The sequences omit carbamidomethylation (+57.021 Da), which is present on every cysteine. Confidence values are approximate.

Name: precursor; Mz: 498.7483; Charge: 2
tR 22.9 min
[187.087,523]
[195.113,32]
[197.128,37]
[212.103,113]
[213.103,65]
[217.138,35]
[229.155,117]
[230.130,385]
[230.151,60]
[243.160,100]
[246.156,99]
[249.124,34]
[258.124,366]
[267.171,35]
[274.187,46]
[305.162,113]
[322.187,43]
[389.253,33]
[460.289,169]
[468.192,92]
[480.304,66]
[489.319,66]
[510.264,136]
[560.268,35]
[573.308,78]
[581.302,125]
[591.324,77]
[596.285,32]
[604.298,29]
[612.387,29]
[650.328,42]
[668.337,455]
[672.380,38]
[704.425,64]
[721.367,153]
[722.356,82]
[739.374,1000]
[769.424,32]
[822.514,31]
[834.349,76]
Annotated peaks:
ion	m/z
y7+	739.37
y6+	668.34
a2+	230.13
b2+	258.12
y7-H2O+	721.37
y4+	510.26
y5+	581.30
y2-NH3+	305.16
y2+	322.19
y6-H2O+	650.33
TF internal	249.12
Match: AWASASTFR, very high, 99%
Molecular formula: C45H65N13O13
Cleavages seen: 5 of 8
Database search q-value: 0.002

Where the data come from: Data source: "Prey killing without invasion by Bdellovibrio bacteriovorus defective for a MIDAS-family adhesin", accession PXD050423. Recorded for this sample: organism: Escherichia coli prey with Bdellovibrio bacteriovorus predator; strain: B. bacteriovorus HD100 Δbd0875 on E. coli S17-1; material: empty bdelloplasts enriched by Percoll gradient; genotype: predator deletion of bd0875 (MIDAS adhesin). The peptides result from digestion with trypsin. Run on Q Exactive, fragmented with HCD.